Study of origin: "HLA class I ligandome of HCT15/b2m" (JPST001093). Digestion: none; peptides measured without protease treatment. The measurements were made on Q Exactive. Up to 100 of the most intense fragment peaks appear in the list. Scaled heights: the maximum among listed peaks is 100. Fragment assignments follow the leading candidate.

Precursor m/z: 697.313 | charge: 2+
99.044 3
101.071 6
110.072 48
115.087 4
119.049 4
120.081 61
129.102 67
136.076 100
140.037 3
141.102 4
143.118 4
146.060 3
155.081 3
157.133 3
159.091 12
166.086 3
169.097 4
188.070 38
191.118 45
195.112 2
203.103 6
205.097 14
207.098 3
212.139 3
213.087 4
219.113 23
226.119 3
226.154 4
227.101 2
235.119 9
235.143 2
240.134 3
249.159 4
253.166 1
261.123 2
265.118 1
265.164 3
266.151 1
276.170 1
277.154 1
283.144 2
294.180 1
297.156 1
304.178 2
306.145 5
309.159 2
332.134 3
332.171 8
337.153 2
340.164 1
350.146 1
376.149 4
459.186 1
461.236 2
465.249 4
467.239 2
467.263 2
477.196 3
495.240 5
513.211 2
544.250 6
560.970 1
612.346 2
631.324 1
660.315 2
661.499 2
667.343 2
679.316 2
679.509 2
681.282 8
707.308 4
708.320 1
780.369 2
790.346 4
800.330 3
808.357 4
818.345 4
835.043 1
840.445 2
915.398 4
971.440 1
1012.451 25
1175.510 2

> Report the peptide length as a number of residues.
It contains 11 residues.

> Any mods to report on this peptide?
Nope.

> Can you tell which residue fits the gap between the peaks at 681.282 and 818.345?
Observed 137.063, residue mass 137.059, matched to histidine (H).

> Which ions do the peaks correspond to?
110.072 (imm. H), 120.081 (imm. F), 136.076 (imm. Y), 159.091 (imm. W), 191.118 (a2), 195.112 (internal-PP), 205.097 (y1), 213.087 (internal-PD), 219.113 (b2), 235.119 (internal-PH), 261.123 (internal-YP), 265.118 (internal-YT), 306.145 (y2), 332.171 (internal-PPH), 350.146 (internal-HPD), 376.149 (internal-PDY), 477.196 (internal-PDYT), 513.211 (internal-HPDY), 544.250 (internal-PPHPD), 681.282 (y5), 800.330 (y6-H2O), 818.345 (y6), 915.398 (y7), 1012.451 (y8), 1175.510 (y9)

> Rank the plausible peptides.
#1 AFYPPHPDYTW - 0.99